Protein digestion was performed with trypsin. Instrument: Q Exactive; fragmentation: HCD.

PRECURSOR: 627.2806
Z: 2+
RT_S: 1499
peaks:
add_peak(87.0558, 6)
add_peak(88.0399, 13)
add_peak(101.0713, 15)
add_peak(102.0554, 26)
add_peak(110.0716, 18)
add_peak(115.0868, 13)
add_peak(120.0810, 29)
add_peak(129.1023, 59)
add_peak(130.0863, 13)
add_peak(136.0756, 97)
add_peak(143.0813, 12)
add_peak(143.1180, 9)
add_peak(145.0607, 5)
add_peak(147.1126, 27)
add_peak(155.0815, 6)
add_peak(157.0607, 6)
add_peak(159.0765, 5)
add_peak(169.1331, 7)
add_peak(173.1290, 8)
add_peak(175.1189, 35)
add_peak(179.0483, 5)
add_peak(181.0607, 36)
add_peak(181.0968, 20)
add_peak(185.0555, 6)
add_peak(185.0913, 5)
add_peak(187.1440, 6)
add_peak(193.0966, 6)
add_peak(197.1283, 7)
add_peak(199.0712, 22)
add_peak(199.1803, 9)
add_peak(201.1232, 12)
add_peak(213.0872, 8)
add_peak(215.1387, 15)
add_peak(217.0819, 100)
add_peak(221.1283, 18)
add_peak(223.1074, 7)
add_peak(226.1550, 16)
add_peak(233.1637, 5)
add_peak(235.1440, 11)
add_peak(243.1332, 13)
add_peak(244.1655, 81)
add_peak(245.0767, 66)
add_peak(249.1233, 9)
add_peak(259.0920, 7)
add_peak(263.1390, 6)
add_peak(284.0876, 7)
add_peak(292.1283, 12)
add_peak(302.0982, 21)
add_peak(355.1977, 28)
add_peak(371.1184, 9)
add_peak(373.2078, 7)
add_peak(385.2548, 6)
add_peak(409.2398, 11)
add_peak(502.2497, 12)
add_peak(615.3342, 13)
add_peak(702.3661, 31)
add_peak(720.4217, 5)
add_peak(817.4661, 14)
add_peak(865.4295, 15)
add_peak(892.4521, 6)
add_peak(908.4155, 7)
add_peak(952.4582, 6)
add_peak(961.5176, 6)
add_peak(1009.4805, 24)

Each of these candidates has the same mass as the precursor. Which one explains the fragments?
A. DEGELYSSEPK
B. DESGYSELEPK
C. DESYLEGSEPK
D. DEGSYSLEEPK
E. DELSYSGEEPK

DEGSYSLEEPK, option D.

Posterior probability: 0.99
Fragment assignments: a2 217.0819; immonium Y 136.0756; y2 244.1655; b2 245.0767; y1-H2O 129.1023; y6 702.3661; y3-H2O 355.1977; y1 147.1126; immonium E 102.0554; y9 1009.4805; b3 302.0982; y2-H2O 226.1550; y7 865.4295; internal-LE-CO 215.1387; y5 615.3342; y1-NH3 130.0863; internal-LE 243.1332; a1 88.0399; y4 502.2497; internal-SL 201.1232; b4-H2O 371.1184; internal-SL-CO 173.1290; y3 373.2078; internal-EE 259.0920; b3-H2O 284.0876; y8 952.4582; internal-GS 145.0607